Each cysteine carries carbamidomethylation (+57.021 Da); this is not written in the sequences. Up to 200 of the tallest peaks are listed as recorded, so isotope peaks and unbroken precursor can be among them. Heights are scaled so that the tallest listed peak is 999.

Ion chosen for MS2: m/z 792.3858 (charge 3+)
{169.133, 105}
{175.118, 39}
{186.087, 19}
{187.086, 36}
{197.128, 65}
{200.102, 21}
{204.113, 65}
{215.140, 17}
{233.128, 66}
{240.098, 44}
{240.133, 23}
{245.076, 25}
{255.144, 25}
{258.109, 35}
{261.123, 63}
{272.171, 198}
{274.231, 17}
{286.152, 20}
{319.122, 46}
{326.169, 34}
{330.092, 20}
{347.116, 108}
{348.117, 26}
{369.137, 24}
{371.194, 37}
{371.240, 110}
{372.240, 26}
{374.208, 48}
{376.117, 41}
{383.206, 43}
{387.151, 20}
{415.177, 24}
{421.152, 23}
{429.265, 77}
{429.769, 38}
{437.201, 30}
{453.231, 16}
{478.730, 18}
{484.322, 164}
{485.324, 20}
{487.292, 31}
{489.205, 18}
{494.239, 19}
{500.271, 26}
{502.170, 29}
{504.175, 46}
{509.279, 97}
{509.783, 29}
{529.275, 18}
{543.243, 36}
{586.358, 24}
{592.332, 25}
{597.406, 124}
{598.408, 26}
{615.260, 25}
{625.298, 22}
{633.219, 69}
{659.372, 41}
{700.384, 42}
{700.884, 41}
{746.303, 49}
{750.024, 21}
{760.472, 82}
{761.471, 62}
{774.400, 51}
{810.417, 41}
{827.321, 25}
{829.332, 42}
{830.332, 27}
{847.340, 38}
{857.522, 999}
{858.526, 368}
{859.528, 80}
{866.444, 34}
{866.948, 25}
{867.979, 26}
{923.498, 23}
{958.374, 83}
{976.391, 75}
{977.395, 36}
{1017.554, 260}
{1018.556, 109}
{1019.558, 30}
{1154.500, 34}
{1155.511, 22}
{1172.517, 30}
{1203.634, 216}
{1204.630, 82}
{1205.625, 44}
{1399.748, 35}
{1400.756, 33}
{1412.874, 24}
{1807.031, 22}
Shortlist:
1. MDEQELTEPVWCPYLLVPR: very high, 99%
Mass error: +0.8 ppm
Species: Homo sapiens
Precursor neutral mass: 2374.136 Da
Explained peaks: internal PV-CO (169.133), y1+ (175.118), internal PV (197.128), internal LT (215.140), internal PY-CO (233.128), internal EQ-H2O (240.098), internal DE (245.076), y2-NH3+ (255.144), internal EQ (258.109), internal PY (261.123), y2+ (272.171), internal VW (286.152), internal WC-CO (319.122), internal EPV (326.169), internal WC (347.116), internal WC isotope (348.117), internal EQE-H2O (369.137), internal QEL (371.194), y3+ (371.240), y3+ isotope (372.240), internal PYL (374.208), b3+ (376.117), internal PVW (383.206), internal EQE (387.151), internal CPY (421.152), y7++ (429.265), y7++ isotope (429.769), y4+ (484.322), y4+ isotope (485.324), internal PYLL (487.292), internal DEQE (502.170), b4+ (504.175), y8++ (509.279), y8++ isotope (509.783), internal PVWC (543.243), internal PYLLV (586.358), y5+ (597.406), y5+ isotope (598.408), b5+ (633.219), y11++ (700.384), y11++ isotope (700.884), b6+ (746.303), y6+ (760.472), y6+ isotope (761.471), b7-H2O+ (829.332), b7-H2O+ isotope (830.332), b7+ (847.340), y7+ (857.522), y7+ isotope (858.526), y7+ 2nd isotope (859.528), b8-H2O+ (958.374), b8+ (976.391), b8+ isotope (977.395), y8+ (1017.554), y8+ isotope (1018.556), y8+ 2nd isotope (1019.558), b10-H2O+ (1154.500), b10-H2O+ isotope (1155.511), b10+ (1172.517), y9+ (1203.634), y9+ isotope (1204.630), y9+ 2nd isotope (1205.625), y11+ (1399.748), y11+ isotope (1400.756)

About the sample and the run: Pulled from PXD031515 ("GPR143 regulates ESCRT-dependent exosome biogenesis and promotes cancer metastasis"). Taxonomy: Homo sapiens. The peptides were measured on Q Exactive.